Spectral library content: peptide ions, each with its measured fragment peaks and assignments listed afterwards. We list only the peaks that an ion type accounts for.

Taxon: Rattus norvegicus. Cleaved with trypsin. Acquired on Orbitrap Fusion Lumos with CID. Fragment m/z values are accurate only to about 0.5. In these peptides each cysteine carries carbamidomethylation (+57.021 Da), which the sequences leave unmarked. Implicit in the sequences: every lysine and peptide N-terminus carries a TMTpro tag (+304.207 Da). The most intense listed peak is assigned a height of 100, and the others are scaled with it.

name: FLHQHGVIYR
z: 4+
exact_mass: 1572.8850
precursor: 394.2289
m_z: [175.13, 304.23, 323.36, 337.36, 338.18, 342.39, 351.93, 372.83, 375.29, 415.86, 451.28, 484.44, 505.49, 512.80, 550.30, 565.35, 607.32, 608.38, 830.46]
RelativeIntensity: [6, 4, 36, 24, 41, 51, 10, 12, 36, 12, 100, 29, 42, 49, 10, 17, 10, 4, 5]
annotation: ["y1+", "y5++", "b5+++", "y8+++", "y2+", "b6+++", "b3++", "y6++", "b7+++ or y9+++", "b4++", "y3+", "b5++", "y8++", "b6++", "y4+", "b2+", "y5+", "y5+ isotope", "b4+"]
Conf.: 99%

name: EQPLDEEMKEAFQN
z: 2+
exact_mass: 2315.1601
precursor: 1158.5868
m_z: [434.28, 562.35, 744.41, 772.32, 854.95, 887.47, 888.44, 919.41, 955.03, 1016.62, 1022.49, 1023.47, 1028.51, 1040.68, 1092.60, 1145.48, 1150.08, 1171.57, 1276.63, 1283.61, 1284.69, 1300.59, 1412.65, 1429.66, 1430.85, 1544.68, 1737.79, 1754.72]
RelativeIntensity: [22, 29, 7, 11, 20, 98, 9, 62, 80, 14, 7, 9, 57, 24, 100, 8, 81, 7, 17, 8, 8, 12, 34, 39, 7, 9, 17, 17]
annotation: ["b1+", "b2+", "a4+", "b4+", "b9++", "b5+", "b5+ isotope", "b10++", "b11++", "b6+", "y6-H2O+", "y6-NH3+", "b12++", "y6+", "b13++", "b7+", "parent-H2O++", "y7+", "b8+", "y8-NH3+", "y8-NH3+ isotope", "y8+", "y9-NH3+", "y9+", "y9+ isotope", "y10+", "y12-NH3+", "y12+"]
Conf.: 99%